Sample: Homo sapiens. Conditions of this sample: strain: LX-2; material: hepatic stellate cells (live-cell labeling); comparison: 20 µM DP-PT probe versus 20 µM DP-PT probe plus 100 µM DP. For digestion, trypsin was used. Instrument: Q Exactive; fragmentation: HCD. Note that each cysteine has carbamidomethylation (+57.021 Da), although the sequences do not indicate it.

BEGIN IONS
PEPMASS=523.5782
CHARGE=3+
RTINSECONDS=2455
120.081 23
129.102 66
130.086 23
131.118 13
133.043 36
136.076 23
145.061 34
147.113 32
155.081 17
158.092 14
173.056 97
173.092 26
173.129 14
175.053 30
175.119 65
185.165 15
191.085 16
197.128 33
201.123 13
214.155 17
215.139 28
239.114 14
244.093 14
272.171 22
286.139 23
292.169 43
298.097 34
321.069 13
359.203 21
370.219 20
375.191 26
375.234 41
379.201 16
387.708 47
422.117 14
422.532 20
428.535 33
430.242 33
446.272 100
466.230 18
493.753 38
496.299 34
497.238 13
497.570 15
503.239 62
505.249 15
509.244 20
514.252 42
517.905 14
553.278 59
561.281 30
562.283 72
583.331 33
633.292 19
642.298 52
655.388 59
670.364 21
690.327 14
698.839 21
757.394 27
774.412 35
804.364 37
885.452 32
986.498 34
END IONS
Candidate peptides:
  (+43.01)-ELCHTQSSHASLR | 90%
PTMs: carbamylation on the N-terminus | Molecular formula: C62H101N23O23S | Precursor error: -2.1 ppm | Intensity explained: 53% | From protein: Ribosome-binding protein 1 (RRBP1, Q9P2E9) | Neutral mass: 1567.713 Da | Order not fixed by the main ion series: S11-L12
Marked peaks:
| m/z | ion |
|---|---|
| 446.272 | y4 |
| 173.056 | b1 |
| 562.283 | y10++ |
| 175.119 | y1 |
| 553.278 | y10-H2O++ |
| 642.298 | y11++ |
| 292.169 | y5++ |
| 375.234 | y3 |
| 493.753 | y9++ |
| 133.043 | imm(C(cam)) |
| 298.097 | int. CH |
| 986.498 | y9 |
| 145.061 | a1 |
| 583.331 | y5 |
| 428.535 | y11+++ |
| 885.452 | y8 |
| 757.394 | y7 |
| 375.191 | y10+++ |
| 286.139 | b2 |
| 698.839 | y12++ |
| 670.364 | y6 |
| 633.292 | y11-H2O++ |
| 466.230 | y12+++ |
| 379.201 | y7++ |
| 158.092 | y1-NH3 |
| 690.327 | y12-NH3++ |
| 517.905 | prec-NH3+++ |
| 239.114 | int. HT |
| 173.129 | int. SL-CO |
| 201.123 | int. SL |